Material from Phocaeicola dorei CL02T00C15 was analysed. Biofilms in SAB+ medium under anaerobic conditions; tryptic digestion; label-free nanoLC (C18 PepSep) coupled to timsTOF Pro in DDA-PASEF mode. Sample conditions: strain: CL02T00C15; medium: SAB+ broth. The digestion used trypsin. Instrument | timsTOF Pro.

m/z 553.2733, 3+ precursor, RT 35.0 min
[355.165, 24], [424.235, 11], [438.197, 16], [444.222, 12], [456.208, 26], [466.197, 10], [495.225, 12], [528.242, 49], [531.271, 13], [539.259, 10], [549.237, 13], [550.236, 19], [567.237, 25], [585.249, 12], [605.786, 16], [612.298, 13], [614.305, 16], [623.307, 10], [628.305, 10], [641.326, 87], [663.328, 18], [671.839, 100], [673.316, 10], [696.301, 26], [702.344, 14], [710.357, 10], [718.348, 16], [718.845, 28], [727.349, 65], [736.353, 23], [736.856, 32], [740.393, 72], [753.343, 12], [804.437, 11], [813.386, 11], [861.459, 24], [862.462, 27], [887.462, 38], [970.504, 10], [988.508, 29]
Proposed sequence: SVEPEQTFVIDEHK [99%]
Mods: none
Chemical formula: C73H112N18O26
Calculated mass: 1656.7995 Da
Error: -0.9 ppm
Matched intensity: 61%
Backbone bonds with an ion: 8 of 13
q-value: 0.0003
Assignments:
456.208	int(PEQT)
528.242	y4
614.305	y10-18^2
623.307	y10^2
641.326	y5
663.328	y11-17^2
671.839	y11^2
702.344	int(PEQTFV)
727.349	y12-18^2
736.353	y12^2
736.856	y12^2+i
740.393	y6
753.343	b7-18
887.462	y7
970.504	y8-18
988.508	y8